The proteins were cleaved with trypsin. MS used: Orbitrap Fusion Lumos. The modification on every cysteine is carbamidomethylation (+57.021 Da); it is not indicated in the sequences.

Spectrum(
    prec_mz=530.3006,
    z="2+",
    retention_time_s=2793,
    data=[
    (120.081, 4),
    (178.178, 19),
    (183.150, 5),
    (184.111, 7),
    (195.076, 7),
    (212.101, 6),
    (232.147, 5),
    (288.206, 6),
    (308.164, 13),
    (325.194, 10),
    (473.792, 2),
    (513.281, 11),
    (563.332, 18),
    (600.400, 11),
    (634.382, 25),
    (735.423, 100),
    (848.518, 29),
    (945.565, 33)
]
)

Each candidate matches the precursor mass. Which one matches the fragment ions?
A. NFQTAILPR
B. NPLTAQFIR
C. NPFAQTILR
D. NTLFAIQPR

NPLTAQFIR (B). Matching b and y ions: 1 for A, 5 for B, 3 for C and 1 for D.

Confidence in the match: 99%
Labelled peaks:
  288.206 y2 +IR
  563.332 y4 +QF
  634.382 y5 +A
  735.423 y6 +T
  848.518 y7 +L
  945.565 y8 +P
  212.101 b2 +NP
  325.194 b3 +L
  195.076 b2-NH3
  308.164 b3-NH3
  184.111 a2
  120.081 imm. F